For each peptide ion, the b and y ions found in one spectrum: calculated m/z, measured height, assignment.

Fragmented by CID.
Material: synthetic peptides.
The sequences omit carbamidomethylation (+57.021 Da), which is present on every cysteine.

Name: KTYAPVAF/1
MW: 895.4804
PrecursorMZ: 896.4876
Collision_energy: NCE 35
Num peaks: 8
433.245 519 y4
464.250 430 b4
504.282 170 y5
561.303 30 b5
660.372 410 b6
667.345 50 y6
731.409 999 b7
768.393 40 y7

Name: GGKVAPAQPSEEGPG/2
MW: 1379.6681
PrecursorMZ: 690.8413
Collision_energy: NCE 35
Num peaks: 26
230.114 20 y3
243.145 10 b3
342.214 50 b4
359.156 20 y4
413.251 410 b5
488.199 10 y5
510.303 20 b6
575.231 20 y6
576.288 20 b12(2+)
581.341 110 b7
604.799 30 b13(2+)
633.820 30 y13(2+)
653.325 80 b14(2+)
662.331 20 y14(2+)
672.284 999 y7
709.399 779 b8
800.342 80 y8
806.452 10 b9
871.379 20 y9
893.484 10 b10
968.432 659 y10
1022.527 50 b11
1039.469 80 y11
1138.537 20 y12
1151.569 70 b12
1208.591 110 b13

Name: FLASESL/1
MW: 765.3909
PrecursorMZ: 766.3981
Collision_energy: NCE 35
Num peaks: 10
219.134 30 y2
261.160 130 b2
332.197 150 b3
348.177 80 y3
419.229 200 b4
435.209 270 y4
506.246 340 y5
548.271 999 b5
619.330 40 y6
635.304 839 b6

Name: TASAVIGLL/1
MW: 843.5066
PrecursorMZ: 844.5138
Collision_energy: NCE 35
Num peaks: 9
331.161 11 b4
415.292 67 y4
430.230 101 b5
514.360 34 y5
543.314 247 b6
585.397 22 y6
600.335 314 b7
672.429 34 y7
713.419 999 b8